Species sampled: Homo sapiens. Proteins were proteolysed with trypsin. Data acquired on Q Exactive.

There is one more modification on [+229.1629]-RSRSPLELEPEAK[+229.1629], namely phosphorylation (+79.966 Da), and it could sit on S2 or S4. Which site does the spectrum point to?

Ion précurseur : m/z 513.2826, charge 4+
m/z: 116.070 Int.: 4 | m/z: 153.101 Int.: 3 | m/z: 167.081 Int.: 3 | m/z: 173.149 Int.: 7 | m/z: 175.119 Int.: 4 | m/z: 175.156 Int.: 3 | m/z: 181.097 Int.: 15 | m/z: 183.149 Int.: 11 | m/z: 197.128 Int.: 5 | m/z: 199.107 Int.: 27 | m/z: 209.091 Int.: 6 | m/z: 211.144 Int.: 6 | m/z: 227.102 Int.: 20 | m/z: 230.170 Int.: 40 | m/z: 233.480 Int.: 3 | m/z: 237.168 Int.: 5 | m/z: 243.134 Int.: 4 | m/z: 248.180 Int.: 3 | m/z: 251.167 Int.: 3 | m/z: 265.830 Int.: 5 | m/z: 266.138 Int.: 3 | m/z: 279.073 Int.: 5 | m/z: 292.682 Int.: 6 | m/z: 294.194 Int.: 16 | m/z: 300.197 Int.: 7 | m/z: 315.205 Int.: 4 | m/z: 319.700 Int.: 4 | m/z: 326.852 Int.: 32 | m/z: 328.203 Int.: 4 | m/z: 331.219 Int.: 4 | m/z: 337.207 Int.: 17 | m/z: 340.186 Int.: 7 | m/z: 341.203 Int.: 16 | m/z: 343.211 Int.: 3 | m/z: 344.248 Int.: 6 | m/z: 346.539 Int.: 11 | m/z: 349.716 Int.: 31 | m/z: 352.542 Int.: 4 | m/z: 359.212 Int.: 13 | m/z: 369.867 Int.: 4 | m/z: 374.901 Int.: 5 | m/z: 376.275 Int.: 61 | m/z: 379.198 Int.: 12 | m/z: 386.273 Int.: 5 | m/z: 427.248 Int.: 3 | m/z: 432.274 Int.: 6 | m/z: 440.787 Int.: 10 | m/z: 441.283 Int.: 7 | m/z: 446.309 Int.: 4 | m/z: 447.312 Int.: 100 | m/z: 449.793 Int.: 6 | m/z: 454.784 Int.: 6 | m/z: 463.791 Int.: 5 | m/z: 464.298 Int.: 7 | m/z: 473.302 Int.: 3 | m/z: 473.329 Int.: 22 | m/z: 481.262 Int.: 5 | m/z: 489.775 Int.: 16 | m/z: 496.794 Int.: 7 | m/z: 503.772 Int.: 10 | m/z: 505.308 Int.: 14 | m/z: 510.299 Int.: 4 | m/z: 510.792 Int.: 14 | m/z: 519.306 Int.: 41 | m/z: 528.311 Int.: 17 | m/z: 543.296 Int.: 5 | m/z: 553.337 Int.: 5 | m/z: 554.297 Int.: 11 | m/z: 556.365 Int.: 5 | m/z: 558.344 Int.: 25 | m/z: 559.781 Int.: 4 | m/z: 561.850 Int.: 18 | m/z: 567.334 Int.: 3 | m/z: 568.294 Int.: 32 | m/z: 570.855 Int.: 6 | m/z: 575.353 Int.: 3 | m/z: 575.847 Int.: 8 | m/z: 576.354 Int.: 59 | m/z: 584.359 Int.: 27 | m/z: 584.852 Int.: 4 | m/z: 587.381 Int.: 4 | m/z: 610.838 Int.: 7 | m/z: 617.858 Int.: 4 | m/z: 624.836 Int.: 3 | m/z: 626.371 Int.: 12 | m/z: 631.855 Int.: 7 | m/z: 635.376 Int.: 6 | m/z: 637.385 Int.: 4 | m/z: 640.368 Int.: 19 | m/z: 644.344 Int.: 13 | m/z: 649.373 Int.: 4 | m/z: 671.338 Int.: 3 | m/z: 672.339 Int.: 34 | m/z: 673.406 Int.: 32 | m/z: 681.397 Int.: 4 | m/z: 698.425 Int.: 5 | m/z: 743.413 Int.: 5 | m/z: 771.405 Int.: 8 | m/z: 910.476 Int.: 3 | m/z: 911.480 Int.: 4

It sits on S4: [+229.1629]-RSRS[+79.9663]PLELEPEAK[+229.1629]. b3^2+ at 315.205 and b2 at 473.302: consistent with S4, not with S2.

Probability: 0.99
Annotated peaks: internal PL-CO (183.149), internal EP-CO (199.107), internal EP-H2O (209.091), internal PL (211.144), internal EP (227.102), whole tag (230.170), internal LE (243.134), b4^3+ (266.138), b3^2+ (315.205), y4-H2O^2+ (328.203), y4^2+ (337.207), internal PLE (340.186), b4-H3PO4^2+ (349.716), y1 (376.275), b7^3+ (379.198), b1 (386.273), y2 (447.312), b6-H3PO4^2+ (454.784), b2 (473.302), b6^2+ (503.772), b7-H3PO4^2+ (519.306), y3-H2O (558.344), b7-NH3^2+ (559.781), b7^2+ (568.294), b8-H3PO4^2+ (575.847), y3 (576.354), b8^2+ (624.836), b9-H3PO4^2+ (640.368), y4 (673.406), b4-H3PO4 (698.425)